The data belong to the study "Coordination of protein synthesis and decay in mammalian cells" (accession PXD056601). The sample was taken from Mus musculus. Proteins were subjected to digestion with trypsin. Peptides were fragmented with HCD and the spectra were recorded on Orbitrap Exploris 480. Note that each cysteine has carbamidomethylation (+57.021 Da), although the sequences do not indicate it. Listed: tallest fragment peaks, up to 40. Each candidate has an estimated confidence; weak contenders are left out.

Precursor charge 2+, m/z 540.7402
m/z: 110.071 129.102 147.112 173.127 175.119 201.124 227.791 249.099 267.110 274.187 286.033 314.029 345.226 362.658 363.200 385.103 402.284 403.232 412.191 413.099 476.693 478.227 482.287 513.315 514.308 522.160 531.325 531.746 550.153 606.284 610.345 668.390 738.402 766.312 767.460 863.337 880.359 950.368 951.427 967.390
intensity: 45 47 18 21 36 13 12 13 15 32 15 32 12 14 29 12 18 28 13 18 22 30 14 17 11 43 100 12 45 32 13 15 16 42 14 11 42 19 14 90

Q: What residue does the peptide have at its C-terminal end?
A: R, arginine.

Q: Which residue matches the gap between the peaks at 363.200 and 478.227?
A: A residue mass of 115.027, that of aspartate (D), matches the observed gap of 115.027.

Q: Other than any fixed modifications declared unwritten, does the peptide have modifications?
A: No, there is none to report.

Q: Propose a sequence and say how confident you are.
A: ISNCQDTSR
Assignment confidence: confident, 99%

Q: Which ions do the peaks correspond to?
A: 173.127 (a(2)), 175.119 (y(1)), 201.124 (b(2)), 363.200 (y(3)), 478.227 (y(4)), 606.284 (y(5)), 766.312 (y(6)), 863.337 (y(7)-NH3), 880.359 (y(7)), 950.368 (y(8)-NH3), 967.390 (y(8))